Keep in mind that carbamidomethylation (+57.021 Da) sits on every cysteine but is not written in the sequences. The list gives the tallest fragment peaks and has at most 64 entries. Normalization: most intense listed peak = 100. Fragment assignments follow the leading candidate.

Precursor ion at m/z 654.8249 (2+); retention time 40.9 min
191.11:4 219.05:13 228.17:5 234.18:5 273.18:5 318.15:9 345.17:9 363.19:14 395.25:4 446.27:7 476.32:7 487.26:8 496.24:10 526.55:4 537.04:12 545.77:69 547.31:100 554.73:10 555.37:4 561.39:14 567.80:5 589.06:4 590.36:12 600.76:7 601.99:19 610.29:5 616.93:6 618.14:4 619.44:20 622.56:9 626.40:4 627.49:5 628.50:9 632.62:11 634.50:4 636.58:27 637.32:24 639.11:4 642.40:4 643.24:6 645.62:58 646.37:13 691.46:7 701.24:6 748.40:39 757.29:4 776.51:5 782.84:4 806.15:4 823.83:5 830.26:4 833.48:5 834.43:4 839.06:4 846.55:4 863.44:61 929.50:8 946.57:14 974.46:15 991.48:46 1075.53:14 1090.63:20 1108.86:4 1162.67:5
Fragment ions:
mz,ion
545.77,y10^2+
863.44,y8
645.62,parent-H2O^2+
991.48,y9
748.40,y7
1090.63,y10
619.44,y11^2+
974.46,y9-NH3
1075.53,b10
561.39,b5
946.57,b9
363.19,y3
219.05,b2
590.36,y5
537.04,y10-H2O^2+
496.24,y9^2+
345.17,y3-H2O
318.15,b3
929.50,b9-NH3
476.32,y4
446.27,b4
1162.67,b11
234.18,y2
833.48,b8
191.11,a2
Candidate: AFVQDGTNIESK
Match probability: 0.99
Monoisotopic mass: 1307.6357 Da | Precursor error: -0.4 ppm | Intensity explained: 57% | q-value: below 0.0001 | From protein: Uncharacterized protein (NWMN_2352, A0A0H3KAE9) | Position in protein: 144-155 | Neutral mass: 1307.635 Da | Order not shown by the fragments: G6-T7

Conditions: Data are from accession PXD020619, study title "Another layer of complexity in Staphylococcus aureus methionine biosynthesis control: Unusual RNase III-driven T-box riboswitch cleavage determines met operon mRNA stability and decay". The sample was obtained from Staphylococcus aureus subsp. aureus str. Newman. Conditions of this sample: strain: Newman; material: cells; medium: chemically defined medium without methionine; treatment: methionine addition after methionine deprivation; dose: 10 mM methionine; time: 240 min after methionine addition; method: Orbitrap Elite, label-free. Digest: trypsin. Ion dissociation was performed by CID. Fragment m/z values are accurate only to about 0.5.